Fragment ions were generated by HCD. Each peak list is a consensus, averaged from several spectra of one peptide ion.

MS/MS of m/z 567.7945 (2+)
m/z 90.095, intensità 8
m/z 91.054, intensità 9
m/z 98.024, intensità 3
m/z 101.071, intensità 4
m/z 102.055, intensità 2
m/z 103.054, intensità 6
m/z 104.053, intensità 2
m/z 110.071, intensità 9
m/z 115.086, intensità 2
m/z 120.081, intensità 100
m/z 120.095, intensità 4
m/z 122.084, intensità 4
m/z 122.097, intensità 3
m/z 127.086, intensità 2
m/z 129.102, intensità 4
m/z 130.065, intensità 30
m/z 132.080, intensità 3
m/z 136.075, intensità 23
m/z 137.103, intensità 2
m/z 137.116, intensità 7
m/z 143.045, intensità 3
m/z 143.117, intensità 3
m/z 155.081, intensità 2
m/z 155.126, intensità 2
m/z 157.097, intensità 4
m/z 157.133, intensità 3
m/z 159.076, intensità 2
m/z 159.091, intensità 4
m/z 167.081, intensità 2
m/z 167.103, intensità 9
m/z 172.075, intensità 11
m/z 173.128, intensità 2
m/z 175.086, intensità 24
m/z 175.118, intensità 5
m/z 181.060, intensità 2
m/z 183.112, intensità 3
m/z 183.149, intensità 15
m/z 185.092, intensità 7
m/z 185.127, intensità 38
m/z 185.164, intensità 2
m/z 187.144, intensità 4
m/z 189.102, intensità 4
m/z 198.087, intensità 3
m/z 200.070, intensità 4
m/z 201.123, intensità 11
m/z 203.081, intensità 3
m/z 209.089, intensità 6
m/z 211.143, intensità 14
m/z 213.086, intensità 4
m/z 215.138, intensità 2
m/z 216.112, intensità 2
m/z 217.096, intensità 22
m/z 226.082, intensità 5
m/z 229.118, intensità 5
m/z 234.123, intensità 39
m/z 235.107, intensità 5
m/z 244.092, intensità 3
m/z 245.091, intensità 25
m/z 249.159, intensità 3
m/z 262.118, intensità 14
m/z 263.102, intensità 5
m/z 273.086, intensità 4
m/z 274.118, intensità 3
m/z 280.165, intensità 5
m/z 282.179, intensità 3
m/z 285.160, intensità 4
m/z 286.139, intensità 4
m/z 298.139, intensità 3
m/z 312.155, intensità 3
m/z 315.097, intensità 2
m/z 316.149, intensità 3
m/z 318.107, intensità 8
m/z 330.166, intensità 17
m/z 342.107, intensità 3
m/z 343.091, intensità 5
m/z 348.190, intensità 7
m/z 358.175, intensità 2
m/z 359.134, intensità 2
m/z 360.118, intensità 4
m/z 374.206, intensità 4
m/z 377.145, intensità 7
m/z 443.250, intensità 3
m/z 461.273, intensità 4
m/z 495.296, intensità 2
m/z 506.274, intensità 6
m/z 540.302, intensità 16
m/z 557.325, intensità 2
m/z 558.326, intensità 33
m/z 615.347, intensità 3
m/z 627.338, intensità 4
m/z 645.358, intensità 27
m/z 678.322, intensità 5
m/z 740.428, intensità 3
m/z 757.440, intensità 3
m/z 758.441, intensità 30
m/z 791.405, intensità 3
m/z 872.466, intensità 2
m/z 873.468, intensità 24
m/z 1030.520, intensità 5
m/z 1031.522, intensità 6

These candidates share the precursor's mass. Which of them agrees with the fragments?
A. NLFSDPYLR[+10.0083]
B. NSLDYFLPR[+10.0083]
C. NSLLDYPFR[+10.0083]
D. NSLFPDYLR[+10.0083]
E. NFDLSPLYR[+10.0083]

It is E, NFDLSPLYR[+10.0083]. b and y ions that find a matching peak: 3 for A, 2 for B, 1 for C, 2 for D and 9 for E.

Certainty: 0.99
Labelled peaks:
F immonium	120.081
Y immonium	136.075
int(SP-CO)	157.097
int(SP-H2O)	167.081
int(LS-CO)	173.128
int(LS-H2O)	183.112
int(PL-CO)	183.149
int(SP)	185.092
y1	185.127
int(LS)	201.123
int(PL)	211.143
int(DL)	229.118
a2	234.123
int(FD-CO)	235.107
b2-NH3	245.091
b2	262.118
int(FD)	263.102
int(DLS-H2O)	298.139
int(DLS)	316.149
y2	348.190
b3-H2O	359.134
b3-NH3	360.118
int(PLY)	374.206
b3	377.145
y3	461.273
y4	558.326
y5	645.358
y6-H2O	740.428
y6	758.441
y7	873.468